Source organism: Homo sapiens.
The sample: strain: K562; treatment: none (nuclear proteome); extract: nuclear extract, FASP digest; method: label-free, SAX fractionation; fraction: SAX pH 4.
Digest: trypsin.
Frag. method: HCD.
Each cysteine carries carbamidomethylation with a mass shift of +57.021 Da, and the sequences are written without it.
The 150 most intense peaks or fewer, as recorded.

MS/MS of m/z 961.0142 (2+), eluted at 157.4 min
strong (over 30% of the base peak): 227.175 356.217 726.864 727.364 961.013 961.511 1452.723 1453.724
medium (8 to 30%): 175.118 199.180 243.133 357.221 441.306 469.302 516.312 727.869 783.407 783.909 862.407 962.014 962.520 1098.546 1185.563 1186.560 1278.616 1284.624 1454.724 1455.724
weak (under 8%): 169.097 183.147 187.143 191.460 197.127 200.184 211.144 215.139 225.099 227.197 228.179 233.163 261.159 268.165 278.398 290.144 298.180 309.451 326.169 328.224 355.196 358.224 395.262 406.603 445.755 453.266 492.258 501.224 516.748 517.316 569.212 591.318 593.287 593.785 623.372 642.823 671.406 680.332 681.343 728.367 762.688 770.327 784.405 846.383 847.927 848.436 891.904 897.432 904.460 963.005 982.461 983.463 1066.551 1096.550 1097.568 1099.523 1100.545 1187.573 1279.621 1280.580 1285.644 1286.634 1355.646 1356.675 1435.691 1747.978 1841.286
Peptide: LLEIPAVSHVCADLLDR
Assignment confidence: almost certain
Also possible: none found
PTMs: only the fixed ones; Chemical formula: C84H141N23O26S; Explained intensity: 86%; Bond coverage: 9 of 16; From protein: Zinc finger and BTB domain-containing protein 7A (ZBTB7A, O95365); Taxon: Homo sapiens; Stretches of unproven order: P5-A6, S8-V10, C11-D13
Peak labels: 169.097 internal-PA, 175.118 y1, 183.147 internal-IP-CO, 199.180 a2, 200.184 a2+i, 211.144 internal-IP, 215.139 internal-LE-CO, 225.099 internal-SH, 227.175 b2, 228.179 b2+i, 243.133 internal-LE, 268.165 internal-PAV, 290.144 y2, 328.224 a3, 355.196 internal-PAVS, 356.217 b3, 357.221 b3+i, 358.224 b3+2i, 441.306 a4, 453.266 internal-LEIP, 469.302 b4, 492.258 internal-PAVSH, 516.312 y4, 517.316 y4+i, 593.287 y10(2+), 593.785 y10(2+)+i, 642.823 y11(2+), 726.864 y13(2+), 727.364 y13(2+)+i, 727.869 y13(2+)+2i, 728.367 y13(2+)+3i, 783.407 y14(2+), 783.909 y14(2+)+i, 784.405 y14(2+)+2i, 847.927 y15(2+), 848.436 y15(2+)+i, 862.407 y7, 961.013 prec(2+), 961.511 prec(2+)+i, 962.014 prec(2+)+2i, 962.520 prec(2+)+3i, 1185.563 y10, 1186.560 y10+i, 1187.573 y10+2i, 1284.624 y11, 1435.691 y13-NH3, 1452.723 y13, 1453.724 y13+i, 1454.724 y13+2i, 1455.724 y13+3i